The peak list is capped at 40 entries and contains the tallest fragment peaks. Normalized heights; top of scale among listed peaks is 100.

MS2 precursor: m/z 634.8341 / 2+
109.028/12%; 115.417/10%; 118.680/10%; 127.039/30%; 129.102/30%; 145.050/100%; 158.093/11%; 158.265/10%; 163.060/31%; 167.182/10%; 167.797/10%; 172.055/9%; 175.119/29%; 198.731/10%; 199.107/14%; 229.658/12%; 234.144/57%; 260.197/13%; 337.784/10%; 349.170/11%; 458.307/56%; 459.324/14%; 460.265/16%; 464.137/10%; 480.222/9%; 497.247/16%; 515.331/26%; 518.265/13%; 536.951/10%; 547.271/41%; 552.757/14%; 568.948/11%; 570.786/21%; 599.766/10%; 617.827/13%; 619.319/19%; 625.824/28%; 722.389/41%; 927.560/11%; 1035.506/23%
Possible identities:
1) RPNEPKPTDSK (0.90)
PTMs: none | Molecular formula: C53H89N17O19 | Mass error: +1.2 ppm | Matched intensity: 33% | Bonds covered: 4 of 10 | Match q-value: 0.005 | Protein's organism: Chlamydomonas reinhardtii | Neutral mass: 1267.654 Da | Residues whose order the peaks leave open: R1-E4, P5-K6, P7-T8, S10-K11
Fragment matches: 129.102 (y(1)-H2O), 234.144 (y(2)), 349.170 (y(3)), 480.222 (b(4)-NH3), 497.247 (b(4)), 518.265 (b(9)++), 547.271 (y(5)), 625.824 (parent-H2O++), 722.389 (b(6)), 1035.506 (b(9))

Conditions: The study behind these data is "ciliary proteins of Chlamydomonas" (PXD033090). Organism of origin: Chlamydomonas reinhardtii. Proteins were subjected to digestion with trypsin. The peptide ions were fragmented by HCD; the mass spectrometer was Q Exactive HF.